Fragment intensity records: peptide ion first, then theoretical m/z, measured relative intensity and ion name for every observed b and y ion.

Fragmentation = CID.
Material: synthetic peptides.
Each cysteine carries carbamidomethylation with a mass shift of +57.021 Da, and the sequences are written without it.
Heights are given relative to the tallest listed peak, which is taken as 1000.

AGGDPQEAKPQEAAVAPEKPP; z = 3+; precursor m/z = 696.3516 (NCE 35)
213.12 (rel. 90) = y(2)
235.63 (rel. 10) = y(4)++
284.16 (rel. 40) = y(5)++
301.11 (rel. 70) = b(4)
319.68 (rel. 10) = y(6)++
341.22 (rel. 30) = y(3)
404.73 (rel. 10) = y(8)++
427.70 (rel. 10) = b(9)++
470.26 (rel. 20) = y(4)
526.23 (rel. 40) = b(6)
540.26 (rel. 20) = b(11)++
567.31 (rel. 980) = y(5)
568.80 (rel. 210) = y(11)++
604.78 (rel. 40) = b(12)++
617.33 (rel. 140) = y(12)++
638.35 (rel. 520) = y(6)
640.30 (rel. 120) = b(13)++
655.27 (rel. 130) = b(7)
675.82 (rel. 620) = b(14)++
681.37 (rel. 100) = y(13)++
716.89 (rel. 120) = y(14)++
725.35 (rel. 470) = b(15)++
726.31 (rel. 260) = b(8)
737.42 (rel. 300) = y(7)
760.87 (rel. 1000) = b(16)++
781.41 (rel. 40) = y(15)++
808.46 (rel. 130) = y(8)
809.40 (rel. 50) = b(17)++
854.40 (rel. 120) = b(9)
873.92 (rel. 90) = b(18)++
879.49 (rel. 50) = y(9)
893.97 (rel. 360) = y(17)++
937.97 (rel. 580) = b(19)++
951.45 (rel. 20) = b(10)
979.99 (rel. 40) = y(19)++
986.49 (rel. 90) = b(20)++
1079.51 (rel. 20) = b(11)
1279.59 (rel. 20) = b(13)
1350.63 (rel. 20) = b(14)
1449.70 (rel. 40) = b(15)
1520.73 (rel. 80) = b(16)

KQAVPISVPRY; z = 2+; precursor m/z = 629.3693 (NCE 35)
182.08 (rel. 20) = y(1)
257.16 (rel. 30) = b(2)
311.17 (rel. 20) = y(5)++
416.24 (rel. 40) = y(7)++
427.27 (rel. 210) = b(4)
435.24 (rel. 70) = y(3)
524.32 (rel. 20) = b(5)
534.30 (rel. 20) = y(4)
538.83 (rel. 210) = b(10)++
565.32 (rel. 20) = y(10)++
621.34 (rel. 130) = y(5)
734.42 (rel. 10) = y(6)
823.50 (rel. 40) = b(8)
831.47 (rel. 1000) = y(7)
930.54 (rel. 80) = y(8)
1001.58 (rel. 170) = y(9)
1076.66 (rel. 30) = b(10)
1129.64 (rel. 130) = y(10)

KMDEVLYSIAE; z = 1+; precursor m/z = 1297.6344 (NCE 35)
504.21 (rel. 10) = b(4)
603.28 (rel. 80) = b(5)
716.36 (rel. 150) = b(6)
879.43 (rel. 450) = b(7)
923.47 (rel. 10) = y(8)
966.46 (rel. 270) = b(8)
1079.54 (rel. 1000) = b(9)
1150.58 (rel. 660) = b(10)

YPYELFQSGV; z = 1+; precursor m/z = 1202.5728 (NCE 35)
390.20 (rel. 300) = y(4)
424.19 (rel. 30) = b(3)
537.27 (rel. 50) = y(5)
553.23 (rel. 200) = b(4)
650.35 (rel. 320) = y(6)
666.31 (rel. 350) = b(5)
779.39 (rel. 70) = y(7)
813.38 (rel. 630) = b(6)
941.44 (rel. 1000) = b(7)
942.46 (rel. 90) = y(8)
1028.47 (rel. 400) = b(8)
1039.51 (rel. 110) = y(9)
1085.49 (rel. 240) = b(9)

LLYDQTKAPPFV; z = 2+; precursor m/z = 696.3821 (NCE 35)
227.18 (rel. 30) = b(2)
265.15 (rel. 20) = y(2)
362.21 (rel. 90) = y(3)
390.24 (rel. 20) = b(3)
459.26 (rel. 1000) = y(4)
505.27 (rel. 40) = b(4)
515.78 (rel. 30) = b(9)++
530.30 (rel. 140) = y(5)
564.31 (rel. 30) = b(10)++
583.30 (rel. 160) = y(10)++
633.32 (rel. 50) = b(5)
637.84 (rel. 120) = b(11)++
639.84 (rel. 30) = y(11)++
658.39 (rel. 120) = y(6)
734.37 (rel. 70) = b(6)
759.44 (rel. 120) = y(7)
862.47 (rel. 150) = b(7)
887.50 (rel. 50) = y(8)
933.50 (rel. 850) = b(8)
1002.53 (rel. 80) = y(9)
1030.56 (rel. 70) = b(9)
1165.59 (rel. 100) = y(10)

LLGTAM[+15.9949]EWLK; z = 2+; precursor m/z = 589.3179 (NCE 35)
227.18 (rel. 170) = b(2)
260.20 (rel. 30) = y(2)
284.20 (rel. 20) = b(3)
385.24 (rel. 40) = b(4)
446.28 (rel. 30) = y(3)
447.72 (rel. 20) = y(7)++
456.28 (rel. 30) = b(5)
476.23 (rel. 100) = y(8)++
532.78 (rel. 150) = y(9)++
575.32 (rel. 50) = y(4)
603.32 (rel. 10) = b(6)
722.35 (rel. 90) = y(5)
732.36 (rel. 20) = b(7)
793.39 (rel. 170) = y(6)
894.44 (rel. 70) = y(7)
918.44 (rel. 30) = b(8)
951.46 (rel. 1000) = y(8)
1031.52 (rel. 80) = b(9)
1064.54 (rel. 20) = y(9)

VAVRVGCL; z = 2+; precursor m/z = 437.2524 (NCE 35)
132.10 (rel. 60) = y(1)
171.11 (rel. 310) = b(2)
270.18 (rel. 70) = b(3)
292.13 (rel. 220) = y(2)
349.15 (rel. 170) = y(3)
352.20 (rel. 120) = y(6)++
371.71 (rel. 530) = b(7)++
387.72 (rel. 70) = y(7)++
426.28 (rel. 330) = b(4)
448.22 (rel. 200) = y(4)
525.35 (rel. 220) = b(5)
582.37 (rel. 230) = b(6)
604.32 (rel. 270) = y(5)
703.39 (rel. 1000) = y(6)
742.40 (rel. 190) = b(7)
774.43 (rel. 150) = y(7)

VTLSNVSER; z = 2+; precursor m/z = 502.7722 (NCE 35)
175.12 (rel. 20) = y(1)
201.12 (rel. 280) = b(2)
304.16 (rel. 60) = y(2)
314.21 (rel. 20) = b(3)
391.19 (rel. 420) = y(3)
401.24 (rel. 80) = b(4)
402.71 (rel. 440) = y(7)++
453.24 (rel. 170) = y(8)++
490.26 (rel. 150) = y(4)
515.28 (rel. 50) = b(5)
604.30 (rel. 320) = y(5)
614.35 (rel. 120) = b(6)
691.34 (rel. 820) = y(6)
701.38 (rel. 20) = b(7)
804.42 (rel. 1000) = y(7)
830.43 (rel. 20) = b(8)
905.47 (rel. 120) = y(8)